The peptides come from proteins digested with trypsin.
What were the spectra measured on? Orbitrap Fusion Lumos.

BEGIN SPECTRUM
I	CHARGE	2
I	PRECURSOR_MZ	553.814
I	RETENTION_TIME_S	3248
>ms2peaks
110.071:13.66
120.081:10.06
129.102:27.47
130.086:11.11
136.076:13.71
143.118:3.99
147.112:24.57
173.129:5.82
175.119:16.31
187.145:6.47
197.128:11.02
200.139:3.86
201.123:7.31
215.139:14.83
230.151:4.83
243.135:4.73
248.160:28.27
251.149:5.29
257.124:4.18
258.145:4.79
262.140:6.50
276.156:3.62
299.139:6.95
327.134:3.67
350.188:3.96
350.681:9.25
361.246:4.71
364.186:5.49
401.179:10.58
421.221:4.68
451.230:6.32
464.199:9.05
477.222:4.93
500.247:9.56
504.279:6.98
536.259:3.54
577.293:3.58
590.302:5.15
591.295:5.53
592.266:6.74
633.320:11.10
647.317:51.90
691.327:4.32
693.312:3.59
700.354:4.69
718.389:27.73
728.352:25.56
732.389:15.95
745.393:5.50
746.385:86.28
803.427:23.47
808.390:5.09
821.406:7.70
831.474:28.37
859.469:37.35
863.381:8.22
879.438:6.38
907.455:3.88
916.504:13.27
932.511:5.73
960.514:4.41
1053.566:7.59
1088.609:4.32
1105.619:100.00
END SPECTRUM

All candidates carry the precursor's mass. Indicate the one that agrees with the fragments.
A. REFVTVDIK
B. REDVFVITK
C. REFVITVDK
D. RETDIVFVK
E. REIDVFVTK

B; REDVFVITK. Totals of matched b and y ions: 3 for A, 9 for B, 3 for C, 2 for D and 4 for E.

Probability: 0.99
Peak annotations:
* 120.08 = imm. F
* 129.10 = y1-H2O
* 130.09 = y1-NH3
* 147.11 = y1
* 230.15 = y2-H2O
* 248.16 = y2
* 361.25 = y3
* 401.18 = b3
* 500.25 = b4
* 647.32 = b5
* 718.39 = a6
* 746.39 = b6
* 831.47 = a7
* 859.47 = b7
* 932.51 = y8-H2O
* 960.51 = b8